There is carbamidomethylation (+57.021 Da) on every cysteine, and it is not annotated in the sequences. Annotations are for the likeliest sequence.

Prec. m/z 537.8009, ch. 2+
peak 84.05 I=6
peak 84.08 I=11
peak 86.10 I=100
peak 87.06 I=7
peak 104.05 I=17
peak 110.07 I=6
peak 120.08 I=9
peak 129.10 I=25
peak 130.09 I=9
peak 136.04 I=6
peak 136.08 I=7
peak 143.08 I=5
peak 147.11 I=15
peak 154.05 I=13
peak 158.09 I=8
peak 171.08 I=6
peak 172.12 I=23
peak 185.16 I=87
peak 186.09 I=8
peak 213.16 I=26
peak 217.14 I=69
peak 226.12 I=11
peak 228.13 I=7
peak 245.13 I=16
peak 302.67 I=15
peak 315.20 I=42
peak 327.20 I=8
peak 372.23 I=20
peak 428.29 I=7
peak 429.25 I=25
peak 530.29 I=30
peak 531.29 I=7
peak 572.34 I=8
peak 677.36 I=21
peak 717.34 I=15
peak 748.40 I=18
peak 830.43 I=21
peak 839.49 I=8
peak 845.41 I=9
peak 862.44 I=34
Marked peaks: 147.11 [y1]; 372.23 [y3]; 429.25 [y4]; 530.29 [y5]; 677.36 [y6]; 748.40 [y7]; 862.44 [y8]; 213.16 [b2]; 327.20 [b3]; 129.10 [y1-H2O]; 130.09 [y1-NH3]; 845.41 [y8-NH3]; 185.16 [a2]; 158.09 [NA-CO internal]; 186.09 [NA internal]; 226.12 [PQ internal]; 228.13 [LN internal]; 84.05 [immonium Q-NH3]; 84.08 [immonium K-NH3]; 86.10 [immonium L/I]; 87.06 [immonium N]; 120.08 [immonium F]
Candidate peptides:
1) VLNAFTGPQK, high
Chemical formula: C49H79N13O14 | Theoretical neutral mass: 1073.5869 Da | Precursor error: +0.3 ppm | Matched intensity: 63% | From protein: Serine:threonine protein kinase N2 (EmuJ_000109100, A0A087VYQ8) | Residues: 204-213 | Protein's organism: Echinococcus multilocularis | Observed mass: 1073.587 Da | Order not shown by the fragments: V1-L2, P8-Q9

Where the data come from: The sample under study is from Echinococcus multilocularis. Recorded for this sample: material: metacestode vesicle tissue; method: nanoLC C18, Q Exactive, data-dependent label-free. The proteins were cleaved with trypsin. Fragmentation technique: HCD.